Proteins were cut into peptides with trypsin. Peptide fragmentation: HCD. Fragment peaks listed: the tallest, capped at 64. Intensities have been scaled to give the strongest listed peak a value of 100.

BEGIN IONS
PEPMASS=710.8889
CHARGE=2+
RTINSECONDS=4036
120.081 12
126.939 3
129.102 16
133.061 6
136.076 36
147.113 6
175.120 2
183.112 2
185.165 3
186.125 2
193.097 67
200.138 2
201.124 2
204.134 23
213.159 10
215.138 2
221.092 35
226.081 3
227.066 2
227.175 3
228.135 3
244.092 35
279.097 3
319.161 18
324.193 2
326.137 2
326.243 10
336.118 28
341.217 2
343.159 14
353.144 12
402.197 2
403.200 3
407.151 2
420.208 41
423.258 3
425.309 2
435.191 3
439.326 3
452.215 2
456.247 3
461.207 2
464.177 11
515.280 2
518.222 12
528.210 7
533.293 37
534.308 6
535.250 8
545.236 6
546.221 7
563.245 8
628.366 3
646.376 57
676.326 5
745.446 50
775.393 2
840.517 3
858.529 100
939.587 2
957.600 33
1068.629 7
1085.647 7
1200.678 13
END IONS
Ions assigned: y1 +K = 147.113 | y2 +G = 204.134 | y3 +D = 319.161 | y4 +T = 420.208 | y5 +L = 533.293 | y6 +L = 646.376 | y7 +V = 745.446 | y8 +L = 858.529 | y9 +V = 957.600 | y10 +Q = 1085.647 | y11 +D = 1200.678 | b2 +GY = 221.092 | b3 +D = 336.118 | b4 +Q = 464.177 | b5 +V = 563.245 | b6 +L = 676.326 | b7 +V = 775.393 | y1-H2O = 129.102 | y2-H2O = 186.125 | y4-H2O = 402.197 | y5-H2O = 515.280 | y6-H2O = 628.366 | y8-H2O = 840.517 | y9-H2O = 939.587 | y10-NH3 = 1068.629 | b5-H2O = 545.236 | b5-NH3 = 546.221 | a2 = 193.097 | a5 = 535.250 | int. VL-CO = 185.165 | int. QV-CO = 200.138 | int. VL = 213.159 | int. LT = 215.138 | int. LL = 227.175 | int. QV = 228.135 | int. DQ = 244.092 | int. YD = 279.097 | int. LVL = 326.243 | int. QVL = 341.217 | int. DQV = 343.159 | int. VLVL = 425.309 | int. LVLL = 439.326 | int. DQVL = 456.247 | imm. Y = 136.076
Top candidate: GYDQVLVLLTDGK
Assignment confidence: very high, 99%
Other contenders: nothing close
Modified residues: none; Theoretical neutral mass: 1419.7609 Da; Mass error: +1.6 ppm; Matched intensity: 89%; Bond coverage: 11 of 12